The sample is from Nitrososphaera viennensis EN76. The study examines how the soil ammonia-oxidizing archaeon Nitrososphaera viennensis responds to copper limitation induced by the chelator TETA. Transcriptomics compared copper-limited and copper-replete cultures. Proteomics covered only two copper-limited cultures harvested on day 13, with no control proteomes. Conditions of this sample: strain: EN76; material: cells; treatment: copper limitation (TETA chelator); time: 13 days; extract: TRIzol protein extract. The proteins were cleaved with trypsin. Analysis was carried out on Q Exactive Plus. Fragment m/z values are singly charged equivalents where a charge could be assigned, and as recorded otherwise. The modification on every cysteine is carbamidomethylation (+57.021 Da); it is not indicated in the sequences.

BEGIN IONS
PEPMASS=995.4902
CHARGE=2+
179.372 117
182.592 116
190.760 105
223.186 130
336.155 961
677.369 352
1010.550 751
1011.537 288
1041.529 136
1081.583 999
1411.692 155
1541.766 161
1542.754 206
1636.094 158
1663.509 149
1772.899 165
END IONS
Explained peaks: 336.155 [b3+], 677.369 [y6+], 1010.550 [y9+], 1081.583 [y10+], 1541.766 [y14+]
Candidates:
  TAYLMDDVAGYINGIAFR (0.90)
PTMs: none
Monoisotopic mass: 1988.9666 Da
Share of listed intensity explained: 65%
Bonds covered: 5 of 17
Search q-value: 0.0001
From protein: Putative phosphate transport regulator (NVIE_0472, A0A060HGD1)
Taxon: Nitrososphaera viennensis
Observed mass: 1988.966 Da